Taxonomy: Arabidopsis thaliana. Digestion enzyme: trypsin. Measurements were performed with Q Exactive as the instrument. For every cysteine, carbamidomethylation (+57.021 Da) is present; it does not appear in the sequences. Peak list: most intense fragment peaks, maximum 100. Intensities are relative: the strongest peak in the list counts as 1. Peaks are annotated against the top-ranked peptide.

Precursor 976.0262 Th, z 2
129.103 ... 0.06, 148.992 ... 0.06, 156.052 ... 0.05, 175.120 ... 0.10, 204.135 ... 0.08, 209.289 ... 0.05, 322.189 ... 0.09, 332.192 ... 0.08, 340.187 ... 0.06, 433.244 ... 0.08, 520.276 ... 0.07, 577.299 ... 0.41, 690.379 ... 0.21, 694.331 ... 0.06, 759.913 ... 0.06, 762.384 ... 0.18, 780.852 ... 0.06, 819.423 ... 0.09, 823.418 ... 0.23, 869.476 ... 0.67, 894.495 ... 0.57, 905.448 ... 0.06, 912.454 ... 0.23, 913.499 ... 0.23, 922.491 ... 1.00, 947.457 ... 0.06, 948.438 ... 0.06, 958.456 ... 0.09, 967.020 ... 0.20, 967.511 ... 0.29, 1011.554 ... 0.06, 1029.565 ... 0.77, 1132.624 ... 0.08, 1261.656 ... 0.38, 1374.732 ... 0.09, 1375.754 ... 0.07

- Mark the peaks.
  204.135 y(2) | 332.192 y(3) | 433.244 y(4) | 520.276 y(5) | 577.299 y(6) | 690.379 y(7) | 819.423 y(8) | 1029.565 y(10) | 823.418 b(8) | 922.491 b(9) | 1132.624 b(11) | 1261.656 b(12) | 1374.732 b(13) | 759.913 b(15)^2 | 129.103 y(1)-H2O | 1011.554 y(10)-H2O | 1375.754 y(13)-H2O | 905.448 b(9)-NH3 | 894.495 a(9) | 967.020 p-H2O^2 | 967.511 p-NH3^2 | 340.187 PIE internal

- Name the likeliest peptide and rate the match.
    RVGGSTHQVPIEIGSTQGK (99%)